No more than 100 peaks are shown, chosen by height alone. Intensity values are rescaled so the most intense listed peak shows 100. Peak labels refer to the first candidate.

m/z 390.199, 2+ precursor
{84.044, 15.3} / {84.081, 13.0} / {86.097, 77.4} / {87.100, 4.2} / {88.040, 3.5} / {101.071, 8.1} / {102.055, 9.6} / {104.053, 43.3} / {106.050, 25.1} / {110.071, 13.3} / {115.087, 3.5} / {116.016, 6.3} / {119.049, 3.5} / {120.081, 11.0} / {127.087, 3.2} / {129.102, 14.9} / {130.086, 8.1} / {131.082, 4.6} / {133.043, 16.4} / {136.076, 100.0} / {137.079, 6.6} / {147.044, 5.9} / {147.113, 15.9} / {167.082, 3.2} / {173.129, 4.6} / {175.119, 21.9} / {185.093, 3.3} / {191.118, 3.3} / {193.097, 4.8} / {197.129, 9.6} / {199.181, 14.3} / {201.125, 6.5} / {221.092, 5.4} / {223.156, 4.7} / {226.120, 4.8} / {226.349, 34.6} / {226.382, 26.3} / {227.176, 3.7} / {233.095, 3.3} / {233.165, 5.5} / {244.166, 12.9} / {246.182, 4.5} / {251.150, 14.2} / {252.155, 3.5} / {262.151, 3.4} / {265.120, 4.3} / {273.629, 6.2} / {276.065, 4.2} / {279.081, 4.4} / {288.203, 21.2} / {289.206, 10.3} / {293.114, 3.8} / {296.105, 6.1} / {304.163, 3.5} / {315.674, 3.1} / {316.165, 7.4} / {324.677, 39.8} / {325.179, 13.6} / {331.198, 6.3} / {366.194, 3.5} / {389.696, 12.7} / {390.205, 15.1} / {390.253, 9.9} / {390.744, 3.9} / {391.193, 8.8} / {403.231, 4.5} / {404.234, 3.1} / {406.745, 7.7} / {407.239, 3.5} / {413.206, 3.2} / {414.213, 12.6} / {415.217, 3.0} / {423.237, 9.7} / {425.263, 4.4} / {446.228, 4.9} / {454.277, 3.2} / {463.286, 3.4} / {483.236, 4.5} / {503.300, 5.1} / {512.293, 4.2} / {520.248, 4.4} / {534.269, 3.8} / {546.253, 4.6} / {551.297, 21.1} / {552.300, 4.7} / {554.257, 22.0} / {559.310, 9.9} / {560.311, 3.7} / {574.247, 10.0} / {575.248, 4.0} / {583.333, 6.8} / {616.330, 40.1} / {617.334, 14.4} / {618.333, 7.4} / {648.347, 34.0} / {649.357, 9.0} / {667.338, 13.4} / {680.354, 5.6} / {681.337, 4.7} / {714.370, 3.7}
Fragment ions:
84.081	imm(K-NH3)
86.097	imm(L/I)
87.100	imm(L/I) M+1
88.040	imm(D)
129.102	y1-H2O
130.086	y1-NH3
136.076	imm(Y)
137.079	imm(Y) M+1
147.113	y1
193.097	a2
221.092	b2
244.166	y2
316.165	b3-H2O
331.198	y3
413.206	internal-LDSP
446.228	y4
559.310	y5
560.311	y5 M+1
616.330	y6
617.334	y6 M+1
618.333	y6 M+2
First choice: YGLDSPK
Certainty: 0.90
Modified residues: none
Calculated mass: 778.3861 Da
Cleavages seen: 6 of 6
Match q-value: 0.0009
Species: Homo sapiens
Precursor neutral mass: 778.383 Da
Order not shown by the fragments: none
Probably mixed in: C[Carbamidomethyl]YEMASHLR/3 at m/z 389.51, with y1 175.119, y2 288.203, y3 425.263, y4 512.293, y5 583.333, y6 714.370

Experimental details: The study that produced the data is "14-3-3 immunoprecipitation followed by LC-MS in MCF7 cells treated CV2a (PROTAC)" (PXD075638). Biological source: Homo sapiens. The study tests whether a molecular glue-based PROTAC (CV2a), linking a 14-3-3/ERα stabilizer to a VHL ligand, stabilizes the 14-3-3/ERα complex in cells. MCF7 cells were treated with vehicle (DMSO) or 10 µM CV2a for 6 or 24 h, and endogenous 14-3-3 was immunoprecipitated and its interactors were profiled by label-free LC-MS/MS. Experimental condition: strain: MCF7; material: cells; extract: pan-14-3-3 immunoprecipitation. enzyme=trypsin. Instrument: Orbitrap Exploris 480, HCD.